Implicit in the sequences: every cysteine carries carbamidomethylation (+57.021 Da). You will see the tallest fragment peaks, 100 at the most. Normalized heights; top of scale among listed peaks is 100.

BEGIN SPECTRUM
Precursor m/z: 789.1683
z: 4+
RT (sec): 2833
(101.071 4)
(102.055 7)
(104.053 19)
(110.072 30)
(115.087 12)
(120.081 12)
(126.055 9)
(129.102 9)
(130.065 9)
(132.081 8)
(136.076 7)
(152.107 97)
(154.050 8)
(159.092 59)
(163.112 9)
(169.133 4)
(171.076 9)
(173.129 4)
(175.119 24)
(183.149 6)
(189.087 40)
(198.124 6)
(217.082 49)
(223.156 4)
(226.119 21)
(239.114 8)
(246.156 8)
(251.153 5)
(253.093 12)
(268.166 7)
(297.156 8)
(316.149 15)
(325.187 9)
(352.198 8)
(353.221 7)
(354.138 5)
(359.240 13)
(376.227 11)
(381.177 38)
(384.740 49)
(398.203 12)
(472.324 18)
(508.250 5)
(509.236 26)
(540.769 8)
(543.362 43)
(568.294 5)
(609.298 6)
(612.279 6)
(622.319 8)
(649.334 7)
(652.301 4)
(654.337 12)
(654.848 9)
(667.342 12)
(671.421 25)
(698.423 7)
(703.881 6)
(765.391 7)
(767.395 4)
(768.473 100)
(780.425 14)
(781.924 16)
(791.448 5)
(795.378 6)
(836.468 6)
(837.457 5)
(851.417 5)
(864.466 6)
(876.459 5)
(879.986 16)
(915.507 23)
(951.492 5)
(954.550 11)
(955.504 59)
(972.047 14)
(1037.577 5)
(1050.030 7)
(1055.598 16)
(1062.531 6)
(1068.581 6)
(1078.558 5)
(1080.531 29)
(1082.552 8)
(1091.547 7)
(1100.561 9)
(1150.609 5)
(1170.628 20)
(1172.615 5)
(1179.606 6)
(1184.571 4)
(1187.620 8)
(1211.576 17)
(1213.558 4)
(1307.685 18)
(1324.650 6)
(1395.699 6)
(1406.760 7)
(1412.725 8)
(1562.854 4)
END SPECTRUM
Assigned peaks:
| m/z | ion |
|---|---|
| 175.119 | y1 |
| 246.156 | y2 |
| 359.240 | y3 |
| 472.324 | y4 |
| 543.362 | y5 |
| 671.421 | y6 |
| 768.473 | y7 |
| 384.740 | y7(2+) |
| 954.550 | y8 |
| 1055.598 | y9 |
| 1170.628 | y10 |
| 1307.685 | y11 |
| 1406.760 | y12 |
| 703.881 | y12(2+) |
| 1562.854 | y14 |
| 781.924 | y14(2+) |
| 879.986 | y15(2+) |
| 915.507 | y16(2+) |
| 972.047 | y17(2+) |
| 1037.577 | y18(2+) |
| 1187.620 | y21(2+) |
| 217.082 | b2 |
| 316.149 | b3 |
| 667.342 | b6 |
| 780.425 | b7 |
| 951.492 | b9 |
| 1080.531 | b10 |
| 540.769 | b10(2+) |
| 1211.576 | b11 |
| 1324.650 | b12 |
| 1395.699 | b13 |
| 1050.030 | b19(2+) |
| 1100.561 | b20(2+) |
| 376.227 | y7-NH3(2+) |
| 649.334 | b6-H2O |
| 1062.531 | b10-H2O |
| 1091.547 | b20-H2O(2+) |
| 189.087 | a2 |
| 198.124 | PQ-CO internal |
| 223.156 | HI-CO internal |
| 226.119 | PQ internal |
| 239.114 | TH internal |
| 251.153 | HI internal |
| 253.093 | HD internal |
| 268.166 | AK(cr) internal |
| 297.156 | PQA internal |
| 325.187 | AK(cr)G internal |
| 352.198 | LTH internal |
| 353.221 | K(cr)GV internal |
| 354.138 | HDT internal |
| 101.071 | Imm-Q |
| 102.055 | Imm-E |
| 104.053 | Imm-M |
| 110.072 | Imm-H |
| 159.092 | Imm-W |
Putative IDs:
- SEVLTHIGNEMLAK(cr)GVVHDTWPQALIAR (confidence 0.99)
Formula: C141H225N39O41S | Explained intensity: 64% | Backbone bonds with an ion: 22 of 27 | Organism: Escherichia coli | Observed mass: 3152.644 Da | Order not shown by the fragments: S1-E2, L4-H6, G8-N9, G15-V16

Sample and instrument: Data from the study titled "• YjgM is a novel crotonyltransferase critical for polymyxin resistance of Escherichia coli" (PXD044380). organism=Escherichia coli. Enzyme used for proteolysis: trypsin. Fragmentation was carried out by HCD, with Q Exactive as the instrument.